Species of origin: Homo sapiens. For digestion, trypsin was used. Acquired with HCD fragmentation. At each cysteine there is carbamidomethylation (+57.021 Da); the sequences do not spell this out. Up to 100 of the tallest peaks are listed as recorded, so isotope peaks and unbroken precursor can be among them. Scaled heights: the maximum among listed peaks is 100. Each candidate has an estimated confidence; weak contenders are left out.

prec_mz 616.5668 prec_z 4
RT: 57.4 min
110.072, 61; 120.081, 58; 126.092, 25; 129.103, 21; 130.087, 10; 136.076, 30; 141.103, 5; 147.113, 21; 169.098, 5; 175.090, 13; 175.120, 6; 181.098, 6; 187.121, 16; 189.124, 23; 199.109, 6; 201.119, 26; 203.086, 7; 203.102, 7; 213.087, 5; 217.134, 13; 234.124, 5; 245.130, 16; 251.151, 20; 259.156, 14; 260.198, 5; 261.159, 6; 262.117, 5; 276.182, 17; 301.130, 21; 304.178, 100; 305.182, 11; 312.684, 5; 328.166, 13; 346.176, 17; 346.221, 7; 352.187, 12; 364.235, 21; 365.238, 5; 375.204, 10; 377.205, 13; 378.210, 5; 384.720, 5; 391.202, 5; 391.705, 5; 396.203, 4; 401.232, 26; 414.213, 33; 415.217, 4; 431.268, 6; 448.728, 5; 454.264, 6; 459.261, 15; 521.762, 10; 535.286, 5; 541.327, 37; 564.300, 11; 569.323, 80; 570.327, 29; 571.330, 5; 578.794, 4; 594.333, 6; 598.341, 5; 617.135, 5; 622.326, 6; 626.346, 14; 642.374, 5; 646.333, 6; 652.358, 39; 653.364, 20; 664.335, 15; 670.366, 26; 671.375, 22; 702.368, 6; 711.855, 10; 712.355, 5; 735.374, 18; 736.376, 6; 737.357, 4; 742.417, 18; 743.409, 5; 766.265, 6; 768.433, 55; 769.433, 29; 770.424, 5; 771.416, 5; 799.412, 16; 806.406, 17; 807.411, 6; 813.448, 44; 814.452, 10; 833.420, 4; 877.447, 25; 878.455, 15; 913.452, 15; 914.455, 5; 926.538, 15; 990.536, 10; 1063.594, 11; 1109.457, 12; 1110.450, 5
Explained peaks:
ion	m/z
y1	147.113
y2	260.198
y4	535.286
y5	664.335
y6	735.374
y7	806.406
y8	877.447
y9	990.536
y10++	564.300
y12++	702.368
b2	304.178
b3	401.232
b3++	201.119
b5	569.323
b6	670.366
b7	799.412
b8	913.452
y1-H2O	129.103
y1-NH3	130.087
y5-H2O	646.333
y6-CH4SO	671.375
y8-CH4SO	813.448
y9-CH4SO	926.538
y10-CH4SO	1063.594
b6-H2O	652.358
b7-H2O++	391.202
b9-H2O++	521.762
b10-NH3++	578.794
a2	276.182
a5	541.327
a6	642.374
a7	771.416
int. PA-CO	141.103
int. PA	169.098
int. FP-CO	217.134
int. NF-CO	234.124
int. FP	245.130
int. HL	251.151
int. FL	261.159
int. NF	262.117
int. YH	301.130
int. NFL	375.204
int. LYH	414.213
immonium H	110.072
immonium F	120.081
immonium Y	136.076
b2 M+1	305.182
b7-H2O++ M+1	391.705
int. LYH M+1	415.217
b5 M+1	570.327
b5 M+2	571.330
b6-H2O M+1	653.364
y6 M+1	736.376
y7 M+1	807.411
y8-CH4SO M+1	814.452
y8 M+1	878.455
b8 M+1	914.455
Proposed sequence: RFPPATENFLYHLAAAEQM(+15.99)LK
Chance of being right: 99%
Lower-ranked matches: none
PTMs: oxidation on M19
Elemental formula: C113H171N29O31S
Error: -1.4 ppm
Share of listed intensity explained: 70%
Cleavages seen: 16 of 20
Precursor neutral mass: 2462.238 Da
Order not fixed by the main ion series: R1-F2, P4-A5, L10-Y11, Q18-M19